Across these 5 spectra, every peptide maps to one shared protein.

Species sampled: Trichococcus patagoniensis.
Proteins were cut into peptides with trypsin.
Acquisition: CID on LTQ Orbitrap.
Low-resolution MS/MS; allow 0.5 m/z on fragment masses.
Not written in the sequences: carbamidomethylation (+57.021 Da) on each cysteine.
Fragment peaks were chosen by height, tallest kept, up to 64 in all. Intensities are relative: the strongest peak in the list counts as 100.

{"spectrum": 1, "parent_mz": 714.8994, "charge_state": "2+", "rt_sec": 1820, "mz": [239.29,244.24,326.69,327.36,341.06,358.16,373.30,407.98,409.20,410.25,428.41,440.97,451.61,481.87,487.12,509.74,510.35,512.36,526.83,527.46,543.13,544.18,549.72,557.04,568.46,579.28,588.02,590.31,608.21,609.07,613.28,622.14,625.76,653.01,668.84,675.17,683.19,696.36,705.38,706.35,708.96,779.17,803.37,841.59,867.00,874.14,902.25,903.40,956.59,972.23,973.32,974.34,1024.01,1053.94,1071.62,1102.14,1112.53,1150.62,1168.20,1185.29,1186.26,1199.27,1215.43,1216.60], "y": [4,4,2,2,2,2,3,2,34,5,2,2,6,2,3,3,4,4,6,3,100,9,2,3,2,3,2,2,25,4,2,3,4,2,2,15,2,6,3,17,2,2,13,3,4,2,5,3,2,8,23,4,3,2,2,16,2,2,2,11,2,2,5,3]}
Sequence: NVLEAVKMSVNPK
Confidence in the match: 99%
Matched peaks:
- y3, 358.16
- y8(2+), 451.61
- y10-H2O(2+), 543.13
- b6-H2O or y11(2+), 608.21
- y6, 675.17
- y7, 803.37
- y8, 902.25
- y8+i, 903.40
- b9, 972.23
- y9, 973.32
- y9+i, 974.34
- y10, 1102.14
- b11, 1185.29
- b11+i, 1186.26
- y11, 1215.43
- y11+i, 1216.60

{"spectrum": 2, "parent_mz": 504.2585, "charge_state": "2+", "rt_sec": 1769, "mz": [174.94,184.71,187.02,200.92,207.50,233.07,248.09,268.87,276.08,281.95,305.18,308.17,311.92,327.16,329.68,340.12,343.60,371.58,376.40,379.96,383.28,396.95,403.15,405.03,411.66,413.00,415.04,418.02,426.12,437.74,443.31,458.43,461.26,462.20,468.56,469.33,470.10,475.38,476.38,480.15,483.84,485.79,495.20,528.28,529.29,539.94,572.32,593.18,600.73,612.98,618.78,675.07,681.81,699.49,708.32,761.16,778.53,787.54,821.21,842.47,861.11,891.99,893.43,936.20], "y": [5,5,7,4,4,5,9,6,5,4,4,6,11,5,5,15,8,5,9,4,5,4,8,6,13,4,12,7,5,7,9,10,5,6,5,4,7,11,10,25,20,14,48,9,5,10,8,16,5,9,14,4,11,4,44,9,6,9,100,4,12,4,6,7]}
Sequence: ADIDLGFEK
Confidence in the match: 99%
Matched peaks:
- b2, 187.02
- y2, 276.08
- b3-H2O, 281.95
- b4-H2O, 396.95
- y3-H2O, 405.03
- b4, 415.04
- y4-H2O, 462.20
- y4, 480.15
- p-H2O(2+), 495.20
- b5, 528.28
- y5, 593.18
- y6, 708.32
- y7, 821.21
- b8, 861.11
- y8, 936.20

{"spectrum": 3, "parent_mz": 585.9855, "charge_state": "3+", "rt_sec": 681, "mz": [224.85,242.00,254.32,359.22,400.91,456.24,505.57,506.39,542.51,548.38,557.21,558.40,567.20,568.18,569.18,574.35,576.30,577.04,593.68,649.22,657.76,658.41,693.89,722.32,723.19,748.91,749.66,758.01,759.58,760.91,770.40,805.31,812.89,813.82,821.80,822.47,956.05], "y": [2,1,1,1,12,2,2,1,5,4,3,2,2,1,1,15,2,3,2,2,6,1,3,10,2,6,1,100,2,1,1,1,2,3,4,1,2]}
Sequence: LQAEQAEADKRVAQAK
Confidence in the match: 99%
Matched peaks:
- y7(2+), 400.91
- y15(3+), 548.38
- y12(2+), 657.76
- y13(2+), 722.32
- y14-H2O(2+), 748.91
- y14(2+), 758.01
- y15(2+), 821.80

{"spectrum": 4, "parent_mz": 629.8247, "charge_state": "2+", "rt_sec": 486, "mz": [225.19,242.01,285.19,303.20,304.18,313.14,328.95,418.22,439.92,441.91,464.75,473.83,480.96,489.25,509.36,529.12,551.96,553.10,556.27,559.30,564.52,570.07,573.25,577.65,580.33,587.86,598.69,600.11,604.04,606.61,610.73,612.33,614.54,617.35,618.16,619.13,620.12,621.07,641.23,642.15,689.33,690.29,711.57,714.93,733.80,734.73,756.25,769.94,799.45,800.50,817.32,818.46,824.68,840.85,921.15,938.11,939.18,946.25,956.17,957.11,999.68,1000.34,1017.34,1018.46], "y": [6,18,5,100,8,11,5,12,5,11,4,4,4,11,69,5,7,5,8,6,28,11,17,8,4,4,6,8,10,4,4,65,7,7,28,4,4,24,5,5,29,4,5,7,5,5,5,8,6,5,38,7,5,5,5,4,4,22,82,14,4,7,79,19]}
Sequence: LQAEQAEADKR
Confidence in the match: 99%
Matched peaks:
- b2, 242.01
- y2, 303.20
- b3, 313.14
- y3, 418.22
- b4, 441.91
- y4, 489.25
- y9(2+), 509.36
- b5, 570.07
- y10(2+), 573.25
- y5-H2O, 600.11
- y5, 618.16
- y5+i, 619.13
- b6, 641.23
- y6, 689.33
- y6+i, 690.29
- y7, 817.32
- y7+i, 818.46
- y8, 946.25
- b9, 956.17
- b9+i, 957.11
- y9-NH3, 1000.34
- y9, 1017.34
- y9+i, 1018.46

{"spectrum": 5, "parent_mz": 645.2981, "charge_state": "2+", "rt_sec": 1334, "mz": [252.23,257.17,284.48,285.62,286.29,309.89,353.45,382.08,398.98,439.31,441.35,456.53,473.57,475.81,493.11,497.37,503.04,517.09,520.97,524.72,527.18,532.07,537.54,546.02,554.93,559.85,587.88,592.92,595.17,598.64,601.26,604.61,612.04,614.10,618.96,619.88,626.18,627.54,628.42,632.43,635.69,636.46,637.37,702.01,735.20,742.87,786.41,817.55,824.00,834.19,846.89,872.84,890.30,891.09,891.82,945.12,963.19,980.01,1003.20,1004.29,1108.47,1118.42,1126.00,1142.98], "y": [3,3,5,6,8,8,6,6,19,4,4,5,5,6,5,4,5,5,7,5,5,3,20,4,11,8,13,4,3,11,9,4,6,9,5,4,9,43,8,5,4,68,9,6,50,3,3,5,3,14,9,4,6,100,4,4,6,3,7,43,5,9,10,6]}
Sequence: NGNLGVM[Oxidation]DYYK
Confidence in the match: 99%
Matched peaks:
- y2, 309.89
- b4-NH3, 382.08
- b4, 398.98
- b6, 554.93
- y4, 587.88
- p-H2O(2+), 636.46
- b7, 702.01
- y5, 735.20
- y6, 834.19
- y7, 891.09
- b9-NH3, 963.19
- y8, 1004.29
- y9, 1118.42

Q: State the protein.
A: Flotillin-like protein FloA (floA, A0A2T5IAC3).

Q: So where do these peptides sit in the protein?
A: ADIDLGFEK (101-109), NVLEAVKMSVNPK (119-131), LQAEQAEADKR (235-245), LQAEQAEADKRVAQAK (235-250), NGNLGVMDYYK (293-303).

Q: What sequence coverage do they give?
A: They account for 49 of the protein's 328 residues (15%).